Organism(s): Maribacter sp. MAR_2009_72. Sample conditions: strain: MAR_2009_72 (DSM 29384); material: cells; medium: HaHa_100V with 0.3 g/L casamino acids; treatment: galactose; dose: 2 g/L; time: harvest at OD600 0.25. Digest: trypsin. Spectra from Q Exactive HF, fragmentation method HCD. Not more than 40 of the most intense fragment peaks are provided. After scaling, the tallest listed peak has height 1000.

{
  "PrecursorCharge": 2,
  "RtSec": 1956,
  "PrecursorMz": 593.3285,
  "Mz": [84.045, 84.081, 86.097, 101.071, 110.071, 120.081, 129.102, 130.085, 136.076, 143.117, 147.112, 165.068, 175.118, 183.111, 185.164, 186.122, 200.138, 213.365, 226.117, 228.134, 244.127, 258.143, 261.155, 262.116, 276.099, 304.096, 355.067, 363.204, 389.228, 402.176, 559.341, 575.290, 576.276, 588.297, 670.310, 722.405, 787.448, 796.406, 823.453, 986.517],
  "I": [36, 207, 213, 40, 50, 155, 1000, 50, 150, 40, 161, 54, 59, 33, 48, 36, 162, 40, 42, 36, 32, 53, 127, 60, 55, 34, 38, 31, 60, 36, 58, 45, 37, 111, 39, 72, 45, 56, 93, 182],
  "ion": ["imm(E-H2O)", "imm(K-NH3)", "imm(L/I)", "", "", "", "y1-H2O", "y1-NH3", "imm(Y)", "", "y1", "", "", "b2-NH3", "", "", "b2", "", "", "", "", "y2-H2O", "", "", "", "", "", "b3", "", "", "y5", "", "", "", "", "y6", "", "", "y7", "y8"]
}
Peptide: AKYTYGILEK [99%]
Calculated mass: 1184.6441 Da
Precursor error: -1.4 ppm
Intensity explained: 65%
Stretches of unproven order: A1-K2, G6-E9